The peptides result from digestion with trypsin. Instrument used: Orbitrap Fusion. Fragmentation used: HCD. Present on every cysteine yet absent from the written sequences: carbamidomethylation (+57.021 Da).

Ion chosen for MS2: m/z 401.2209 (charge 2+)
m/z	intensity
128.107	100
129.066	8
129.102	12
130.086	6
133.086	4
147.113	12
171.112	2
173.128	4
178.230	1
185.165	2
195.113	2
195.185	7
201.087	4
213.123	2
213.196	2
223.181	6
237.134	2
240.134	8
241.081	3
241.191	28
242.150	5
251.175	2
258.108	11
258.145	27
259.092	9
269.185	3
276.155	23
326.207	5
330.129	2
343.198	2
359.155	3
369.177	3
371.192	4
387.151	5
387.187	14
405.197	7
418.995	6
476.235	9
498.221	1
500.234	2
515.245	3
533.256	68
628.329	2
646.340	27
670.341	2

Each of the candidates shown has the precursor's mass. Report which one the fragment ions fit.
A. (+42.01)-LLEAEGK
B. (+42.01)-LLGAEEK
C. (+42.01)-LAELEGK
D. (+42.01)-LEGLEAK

(+42.01)-LLGAEEK, labeled B.

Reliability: 85%
Marked peaks: y1 = 147.113, y2 = 276.155, y3 = 405.197, y4 = 476.235, y5 = 533.256, y6 = 646.340, b2 = 269.185, b3 = 326.207, y1-H2O = 129.102, y1-NH3 = 130.086, y2-H2O = 258.145, y3-H2O = 387.187, y5-H2O = 515.245, y6-H2O = 628.329, b2-H2O = 251.175, a1 = 128.107, a2 = 241.191, GA internal = 129.066, LG internal = 171.112, AE internal = 201.087, EE-H2O internal = 241.081, LGA internal = 242.150, GAE internal = 258.108, EE internal = 259.092, AEE internal = 330.129, LGAE internal = 371.192, GAEE internal = 387.151